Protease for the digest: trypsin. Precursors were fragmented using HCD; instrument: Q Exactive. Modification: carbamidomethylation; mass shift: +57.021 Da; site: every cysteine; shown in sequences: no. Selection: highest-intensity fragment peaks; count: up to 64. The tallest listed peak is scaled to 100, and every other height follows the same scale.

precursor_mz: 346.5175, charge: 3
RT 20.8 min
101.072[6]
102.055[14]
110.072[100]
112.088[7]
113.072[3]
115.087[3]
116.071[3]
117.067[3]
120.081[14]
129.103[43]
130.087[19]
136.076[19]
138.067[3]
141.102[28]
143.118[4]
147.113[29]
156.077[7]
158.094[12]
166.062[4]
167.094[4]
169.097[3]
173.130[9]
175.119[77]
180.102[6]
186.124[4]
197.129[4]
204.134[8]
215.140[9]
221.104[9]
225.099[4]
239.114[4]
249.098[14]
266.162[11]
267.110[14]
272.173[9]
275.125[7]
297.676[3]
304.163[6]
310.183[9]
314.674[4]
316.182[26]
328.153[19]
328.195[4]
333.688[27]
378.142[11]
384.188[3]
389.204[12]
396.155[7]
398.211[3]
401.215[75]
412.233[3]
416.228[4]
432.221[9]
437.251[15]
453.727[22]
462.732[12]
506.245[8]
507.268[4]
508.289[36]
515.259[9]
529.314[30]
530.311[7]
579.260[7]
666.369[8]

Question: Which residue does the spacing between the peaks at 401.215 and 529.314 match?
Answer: The interval measures 128.099 and matches lysine (K), residue mass 128.095.

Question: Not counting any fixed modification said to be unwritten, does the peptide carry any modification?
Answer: Nope.

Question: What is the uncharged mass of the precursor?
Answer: The m/z less the proton mass (1.00728), all multiplied by 3, is 1036.531 Da.

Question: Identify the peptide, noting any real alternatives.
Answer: LEEHKPER
Posterior probability: 99%

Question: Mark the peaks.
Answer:
* 102.055 = imm. E
* 110.072 = imm. H
* 112.088 = imm. R-NH3
* 158.094 = y1-NH3+
* 175.119 = y1+
* 215.140 = a2+
* 239.114 = EH-CO internal
* 249.098 = EH-H2O internal
* 266.162 = HK internal
* 267.110 = EH internal
* 304.163 = y2+
* 333.688 = y5++
* 378.142 = EEH-H2O internal
* 384.188 = y3-NH3+
* 389.204 = y6-H2O++
* 396.155 = EEH internal
* 398.211 = y6++
* 401.215 = y3+
* 432.221 = b7++
* 453.727 = y7-H2O++
* 462.732 = y7++
* 529.314 = y4+
* 666.369 = y5+

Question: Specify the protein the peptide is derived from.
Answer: Translationally-controlled tumor protein homolog (TPT1, P43347, Gallus gallus), residues 103 to 110.